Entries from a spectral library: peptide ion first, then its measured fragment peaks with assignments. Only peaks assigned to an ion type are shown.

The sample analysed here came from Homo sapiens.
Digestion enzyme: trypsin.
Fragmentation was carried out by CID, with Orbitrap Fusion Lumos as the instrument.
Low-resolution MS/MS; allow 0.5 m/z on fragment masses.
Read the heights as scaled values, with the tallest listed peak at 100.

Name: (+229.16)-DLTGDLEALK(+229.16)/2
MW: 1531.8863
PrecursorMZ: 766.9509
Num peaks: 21
345.2 26 b1
376.3 28 y1
430.3 6 a2
458.3 14 b2
489.4 14 y2
559.4 14 b3
560.4 35 y3
616.4 6 b4
689.6 19 y4
731.5 100 b5
758.0 21 parent-18^2
802.6 87 y5
844.5 13 b6
917.7 6 y6
945.6 3 a7
973.6 33 b7
974.7 25 y7
1044.6 21 b8
1075.7 29 y8
1157.7 25 b9
1188.8 22 y9
Match probability: 99%